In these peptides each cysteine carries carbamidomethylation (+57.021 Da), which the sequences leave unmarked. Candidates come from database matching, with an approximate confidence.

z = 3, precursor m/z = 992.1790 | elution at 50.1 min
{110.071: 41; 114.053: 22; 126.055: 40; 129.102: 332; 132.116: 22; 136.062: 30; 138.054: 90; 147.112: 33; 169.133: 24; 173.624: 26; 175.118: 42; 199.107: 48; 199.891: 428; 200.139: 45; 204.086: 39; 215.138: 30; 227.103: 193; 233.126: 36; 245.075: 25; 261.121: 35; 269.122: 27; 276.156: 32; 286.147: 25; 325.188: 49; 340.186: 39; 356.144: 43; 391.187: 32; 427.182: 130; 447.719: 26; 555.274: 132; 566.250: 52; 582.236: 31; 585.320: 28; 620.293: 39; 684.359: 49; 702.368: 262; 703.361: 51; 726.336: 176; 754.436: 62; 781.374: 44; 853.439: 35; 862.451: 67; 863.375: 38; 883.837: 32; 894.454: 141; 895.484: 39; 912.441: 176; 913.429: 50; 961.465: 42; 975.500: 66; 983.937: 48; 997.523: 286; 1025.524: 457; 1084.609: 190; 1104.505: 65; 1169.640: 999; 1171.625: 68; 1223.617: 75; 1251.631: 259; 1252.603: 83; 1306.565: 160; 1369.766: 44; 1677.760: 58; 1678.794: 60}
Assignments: 147.11 -> y1+, 276.16 -> y2+, 702.37 -> y6+, 1169.64 -> y10+, 585.32 -> y10++, 862.45 -> y15++, 975.50 -> y17++, 286.15 -> b2+, 726.34 -> b6+, 912.44 -> b8+, 1025.52 -> b9+, 1251.63 -> b11+, 129.10 -> y1-H2O+, 684.36 -> y6-H2O+, 853.44 -> y15-H2O++, 269.12 -> b2-NH3+, 233.13 -> b4-NH3++, 447.72 -> b8-H2O++, 894.45 -> b16-H2O++, 997.52 -> a9+, 1223.62 -> a11+, 199.11 -> int PE-CO, 200.14 -> int AK, 227.10 -> int PE, 245.08 -> int ED, 340.19 -> int IPE, 356.14 -> int EPE, 427.18 -> int PEEA, 555.27 -> int PEEAK, 582.24 -> int PEPEE
First choice: ERPVEDVSIPEPEEAKPEIKPSEIEK 0.90
PTMs: none
Elemental formula: C130H212N32O47
Mass error: -1.0 ppm
Explained intensity: 66%
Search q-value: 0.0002
Source protein: Microtubule-associated protein futsch (LOC725131, A0A7M7SP15)
Species: Apis mellifera
Residues the ladder does not order: E1-R2, P3-D6, V7-S8, P10-E11, P12-K16, P17-K20, P21-I24

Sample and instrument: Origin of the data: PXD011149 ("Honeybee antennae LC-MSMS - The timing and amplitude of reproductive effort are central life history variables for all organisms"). Organism(s): Apis mellifera. The peptides come from proteins digested with trypsin. Mass spectrometer: Q Exactive.